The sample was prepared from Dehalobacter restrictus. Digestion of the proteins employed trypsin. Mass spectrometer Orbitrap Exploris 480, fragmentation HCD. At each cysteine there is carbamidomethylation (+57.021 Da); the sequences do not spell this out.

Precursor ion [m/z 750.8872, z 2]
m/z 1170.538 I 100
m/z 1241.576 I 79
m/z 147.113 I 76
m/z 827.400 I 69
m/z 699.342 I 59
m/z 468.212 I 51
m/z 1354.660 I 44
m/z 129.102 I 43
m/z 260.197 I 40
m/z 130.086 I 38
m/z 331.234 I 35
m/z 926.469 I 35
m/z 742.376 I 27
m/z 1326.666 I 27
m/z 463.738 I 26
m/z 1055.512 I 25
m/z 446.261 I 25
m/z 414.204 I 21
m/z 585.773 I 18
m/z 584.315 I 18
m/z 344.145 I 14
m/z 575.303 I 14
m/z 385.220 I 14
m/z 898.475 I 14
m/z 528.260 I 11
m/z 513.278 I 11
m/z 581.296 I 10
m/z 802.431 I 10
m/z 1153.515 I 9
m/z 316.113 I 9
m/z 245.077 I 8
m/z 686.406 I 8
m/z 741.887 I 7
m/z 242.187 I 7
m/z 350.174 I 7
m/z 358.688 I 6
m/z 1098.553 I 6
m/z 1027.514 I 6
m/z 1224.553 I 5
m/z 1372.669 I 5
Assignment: RVEQADQVEDALK (0.99)
Precursor error: +1.2 ppm
Explained intensity: 92%
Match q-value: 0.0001
Protein match: Acetolactate synthase (ilvB, A0A857DJV9)
Protein's organism: Dehalobacter restrictus
Peaks accounted for:
m/z 1170.538 I 100 (b10)
m/z 1241.576 I 79 (b11)
m/z 147.113 I 76 (y1)
m/z 827.400 I 69 (b7)
m/z 699.342 I 59 (b6)
m/z 468.212 I 51 (none)
m/z 1354.660 I 44 (b12)
m/z 129.102 I 43 (y1-18)
m/z 260.197 I 40 (y2)
m/z 130.086 I 38 (y1-17)
m/z 331.234 I 35 (y3)
m/z 926.469 I 35 (b8)
m/z 742.376 I 27 (p-17^2+)
m/z 1326.666 I 27 (a12)
m/z 463.738 I 26 (b8^2+)
m/z 1055.512 I 25 (b9)
m/z 446.261 I 25 (y4)
m/z 414.204 I 21 (b7^2+)
m/z 585.773 I 18 (b10^2+)
m/z 584.315 I 18 (b5)
m/z 344.145 I 14 (VED internal)
m/z 575.303 I 14 (y5)
m/z 385.220 I 14 (b3)
m/z 898.475 I 14 (a8)
m/z 528.260 I 11 (b9^2+)
m/z 513.278 I 11 (b4)
m/z 581.296 I 10 (none)
m/z 802.431 I 10 (y7)
m/z 1153.515 I 9 (b10-17)
m/z 316.113 I 9 (EDA internal)
m/z 245.077 I 8 (ED internal)
m/z 686.406 I 8 (none)
m/z 741.887 I 7 (p-18^2+)
m/z 242.187 I 7 (y2-18)
m/z 350.174 I 7 (b6^2+)
m/z 358.688 I 6 (none)
m/z 1098.553 I 6 (none)
m/z 1027.514 I 6 (a9)
m/z 1224.553 I 5 (b11-17)
m/z 1372.669 I 5 (none)